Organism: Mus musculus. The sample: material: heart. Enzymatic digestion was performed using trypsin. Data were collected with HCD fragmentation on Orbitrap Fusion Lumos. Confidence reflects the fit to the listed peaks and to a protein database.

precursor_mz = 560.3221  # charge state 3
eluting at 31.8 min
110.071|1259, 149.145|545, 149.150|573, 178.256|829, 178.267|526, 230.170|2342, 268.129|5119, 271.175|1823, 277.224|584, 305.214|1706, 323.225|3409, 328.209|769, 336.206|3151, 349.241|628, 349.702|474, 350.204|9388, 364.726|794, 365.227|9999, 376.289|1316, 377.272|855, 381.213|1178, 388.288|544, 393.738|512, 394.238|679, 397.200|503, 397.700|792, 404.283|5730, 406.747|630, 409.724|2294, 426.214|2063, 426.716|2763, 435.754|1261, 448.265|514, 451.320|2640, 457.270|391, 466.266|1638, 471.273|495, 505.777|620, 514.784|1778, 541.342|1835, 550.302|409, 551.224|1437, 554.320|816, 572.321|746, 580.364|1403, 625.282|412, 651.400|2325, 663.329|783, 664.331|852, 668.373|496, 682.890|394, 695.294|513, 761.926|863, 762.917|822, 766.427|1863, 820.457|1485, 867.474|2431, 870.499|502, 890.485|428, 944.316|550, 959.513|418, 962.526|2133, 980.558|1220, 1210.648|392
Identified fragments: y1 at 451.32 | y3 at 651.40 | y4 at 766.43 | b1 at 404.28 | b5 2+ at 457.27 | b6 2+ at 514.78 | b5-H2O 2+ at 448.27 | b6-H2O 2+ at 505.78 | a1 at 376.29 | precursor-H2O 3+ at 554.32 | immonium H at 110.07 | whole tag at 305.21
Rank 1: [TMTpro]-VIHVC[Carbamidomethyl]DEAK[TMTpro]
Chance of being right: 0.45
Other contenders: [TMTpro]-VHIVC[Carbamidomethyl]DEAK[TMTpro], 0.45
The peaks leave doubt about the order of one residue pair.